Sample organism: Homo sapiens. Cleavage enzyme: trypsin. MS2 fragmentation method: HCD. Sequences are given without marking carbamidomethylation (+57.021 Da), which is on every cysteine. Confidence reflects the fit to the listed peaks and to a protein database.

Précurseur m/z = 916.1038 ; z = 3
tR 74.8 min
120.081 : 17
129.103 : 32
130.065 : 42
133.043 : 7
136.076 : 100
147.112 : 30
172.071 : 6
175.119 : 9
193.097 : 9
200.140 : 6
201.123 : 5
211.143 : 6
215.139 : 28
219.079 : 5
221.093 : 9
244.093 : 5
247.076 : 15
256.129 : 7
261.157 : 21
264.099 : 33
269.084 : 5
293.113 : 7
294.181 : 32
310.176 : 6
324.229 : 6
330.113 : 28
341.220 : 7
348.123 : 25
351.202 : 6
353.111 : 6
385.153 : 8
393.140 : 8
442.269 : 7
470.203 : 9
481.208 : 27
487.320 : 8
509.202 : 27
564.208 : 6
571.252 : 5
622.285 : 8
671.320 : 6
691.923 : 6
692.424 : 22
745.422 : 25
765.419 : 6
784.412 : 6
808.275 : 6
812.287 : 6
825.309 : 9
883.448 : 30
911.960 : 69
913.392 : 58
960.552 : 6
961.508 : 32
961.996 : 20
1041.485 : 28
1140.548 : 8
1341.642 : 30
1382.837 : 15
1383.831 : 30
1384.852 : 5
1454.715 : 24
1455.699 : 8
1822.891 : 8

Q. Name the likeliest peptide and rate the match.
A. (+43.01)-GYENGNFVGPTIISNVKPNMTCYK
Confidence: near certain, 99%

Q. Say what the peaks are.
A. 120.08 is F immonium, 129.10 is y1-H2O, 133.04 is C(cam) immonium, 136.08 is Y immonium, 147.11 is y1, 172.07 is int NG, 201.12 is int IS, 215.14 is int TI, 244.09 is int EN, 256.13 is int GPT, 264.10 is b2, 293.11 is int YE, 310.18 is y2, 393.14 is b3, 470.20 is y3, 564.21 is b5, 571.25 is y4, 671.32 is y11++, 784.41 is y13++, 808.28 is b7-NH3, 825.31 is b7, 883.45 is y15++, 911.96 is y16++, 913.39 is y7, 961.51 is y17++, 1041.49 is y8, 1140.55 is y9, 1341.64 is y11, 1454.72 is y12, 1822.89 is y16